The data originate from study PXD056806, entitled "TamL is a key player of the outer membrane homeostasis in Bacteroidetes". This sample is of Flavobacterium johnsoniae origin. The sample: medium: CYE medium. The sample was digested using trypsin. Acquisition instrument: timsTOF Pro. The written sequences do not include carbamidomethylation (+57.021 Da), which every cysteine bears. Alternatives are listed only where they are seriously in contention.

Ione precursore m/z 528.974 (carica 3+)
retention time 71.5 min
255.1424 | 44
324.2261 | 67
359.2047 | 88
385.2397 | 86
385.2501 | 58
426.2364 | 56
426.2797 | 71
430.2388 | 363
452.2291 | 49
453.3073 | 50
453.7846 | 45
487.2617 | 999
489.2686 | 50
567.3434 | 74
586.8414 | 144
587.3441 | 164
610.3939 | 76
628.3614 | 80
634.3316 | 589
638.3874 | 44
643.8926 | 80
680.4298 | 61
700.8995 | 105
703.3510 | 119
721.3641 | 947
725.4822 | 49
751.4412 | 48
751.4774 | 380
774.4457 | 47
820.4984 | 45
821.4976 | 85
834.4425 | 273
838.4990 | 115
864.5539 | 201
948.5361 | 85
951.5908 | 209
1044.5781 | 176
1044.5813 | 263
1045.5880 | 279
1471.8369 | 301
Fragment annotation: y5+ = 487.2617, y7+ = 721.3641, y6+ = 634.3316, b7+ = 751.4774, y4+ = 430.2388, y14+ = 1471.8369, y10+ 13C = 1045.5880, y8+ = 834.4425, y10+ = 1044.5813, b9+ = 951.5908, b8+ = 864.5539, y11++ 13C = 587.3441, y11++ = 586.8414, y7-H2O+ = 703.3510, y13++ = 700.8995, y3+ = 359.2047, a6+ = 610.3939, internal PLI = 324.2261, y2-NH3+ = 255.1424, b6+ = 638.3874
Top candidate: LADLKPLISFGASPR
P(correct): 99%
Elemental formula: C73H121N19O20
Calculated mass: 1583.9035 Da
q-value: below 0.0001